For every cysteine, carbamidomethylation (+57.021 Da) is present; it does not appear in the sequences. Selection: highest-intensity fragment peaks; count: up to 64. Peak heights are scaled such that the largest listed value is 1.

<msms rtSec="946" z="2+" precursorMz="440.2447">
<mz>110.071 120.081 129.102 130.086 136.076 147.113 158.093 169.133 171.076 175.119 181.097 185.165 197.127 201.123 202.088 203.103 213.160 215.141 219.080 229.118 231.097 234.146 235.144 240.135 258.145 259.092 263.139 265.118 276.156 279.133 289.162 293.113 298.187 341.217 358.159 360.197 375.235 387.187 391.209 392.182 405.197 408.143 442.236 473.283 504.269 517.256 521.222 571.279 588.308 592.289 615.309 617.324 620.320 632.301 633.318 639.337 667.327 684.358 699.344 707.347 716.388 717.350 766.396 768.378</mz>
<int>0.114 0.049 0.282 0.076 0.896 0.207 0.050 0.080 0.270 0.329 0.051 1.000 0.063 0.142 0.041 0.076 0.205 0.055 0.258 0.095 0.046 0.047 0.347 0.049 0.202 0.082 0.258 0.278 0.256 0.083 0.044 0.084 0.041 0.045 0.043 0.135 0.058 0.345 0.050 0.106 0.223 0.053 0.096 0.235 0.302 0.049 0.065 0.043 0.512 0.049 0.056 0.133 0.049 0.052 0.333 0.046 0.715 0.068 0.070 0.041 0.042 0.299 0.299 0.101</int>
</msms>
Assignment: IVYVEEK
Certainty: very strong
PTMs: none
Bonds covered: 6 of 6
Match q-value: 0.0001
Protein match: Protein-glutamine gamma-glutamyltransferase K (TGM1, F1MBB7)
Residues: 546-552
Taxon: Bos taurus
Measured neutral mass: 878.475 Da
Order taken from the database: none
Peaks accounted for:
mz,ion
129.102,y1-H2O
130.086,y1-NH3
136.076,imm. Y
147.113,y1
185.165,a2
201.123,VE-CO internal
213.160,b2
229.118,VE internal
231.097,EE-CO internal
235.144,VY-CO internal
258.145,y2-H2O
259.092,EE internal
263.139,VY internal
276.156,y2
358.159,VEE internal
387.187,y3-H2O
392.182,YVE internal
405.197,y3
504.269,y4
521.222,YVEE internal
667.327,y5
766.396,y6

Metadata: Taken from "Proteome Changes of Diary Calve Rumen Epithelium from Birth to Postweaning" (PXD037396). The sample derives from Bos taurus. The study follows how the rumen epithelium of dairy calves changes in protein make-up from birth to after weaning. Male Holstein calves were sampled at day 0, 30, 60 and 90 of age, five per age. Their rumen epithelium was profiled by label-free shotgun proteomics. Sample conditions: strain: Holstein; material: rumen epithelium. Digestion protease: trypsin. Setup: Q Exactive HF, HCD.